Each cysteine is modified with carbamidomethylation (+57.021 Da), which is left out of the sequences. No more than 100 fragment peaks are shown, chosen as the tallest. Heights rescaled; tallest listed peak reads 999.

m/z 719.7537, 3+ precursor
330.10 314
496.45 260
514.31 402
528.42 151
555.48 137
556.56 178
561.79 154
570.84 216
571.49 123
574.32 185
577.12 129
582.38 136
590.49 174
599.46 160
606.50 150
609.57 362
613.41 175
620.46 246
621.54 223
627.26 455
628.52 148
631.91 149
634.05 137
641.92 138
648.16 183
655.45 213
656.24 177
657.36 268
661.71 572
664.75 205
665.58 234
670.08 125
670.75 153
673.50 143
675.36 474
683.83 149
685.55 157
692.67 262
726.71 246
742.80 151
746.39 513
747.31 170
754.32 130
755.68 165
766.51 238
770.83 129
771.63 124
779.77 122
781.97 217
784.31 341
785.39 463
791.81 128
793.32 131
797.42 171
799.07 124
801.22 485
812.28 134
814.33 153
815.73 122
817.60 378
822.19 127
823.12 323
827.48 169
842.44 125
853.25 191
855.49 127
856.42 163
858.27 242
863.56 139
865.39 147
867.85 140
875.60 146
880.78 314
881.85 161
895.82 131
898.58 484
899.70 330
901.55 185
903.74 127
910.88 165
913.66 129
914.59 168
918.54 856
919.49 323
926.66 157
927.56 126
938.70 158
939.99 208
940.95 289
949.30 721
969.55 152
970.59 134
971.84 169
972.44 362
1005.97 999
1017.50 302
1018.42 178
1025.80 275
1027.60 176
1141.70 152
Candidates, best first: {"TLDLAIKGSKIVTAATKNALE": 0.99}
Intensity explained: 36%
Bonds covered: 15 of 20
Source protein: 2-isopropylmalate synthase (leu3, O59736)
Protein positions: 162-182
Measured neutral mass: 2156.239 Da
What each peak is:
574.32 → y(5)
675.36 → y(6)
746.39 → y(7)
817.60 → y(8)
918.54 → y(9)
1017.50 → y(10)
673.50 → y(13)^2
858.27 → y(17)^2
914.59 → y(18)^2
972.44 → y(19)^2
330.10 → b(3)
627.26 → b(6)
1027.60 → b(10)
570.84 → b(11)^2
620.46 → b(12)^2
913.66 → b(18)^2
609.57 → b(18)^3
949.30 → b(19)^2
1005.97 → b(20)^2
514.31 → b(5) or b(10)^2
747.31 → y(7) M+1
919.49 → y(9) M+1
1018.42 → y(10) M+1

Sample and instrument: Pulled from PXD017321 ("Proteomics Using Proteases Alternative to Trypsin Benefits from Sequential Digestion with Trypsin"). Sample source (organism): Schizosaccharomyces pombe OY26. Spectra were acquired by CID fragmentation; the instrument was LTQ Orbitrap Elite. Fragments were measured at unit resolution, so match them within 0.5 m/z.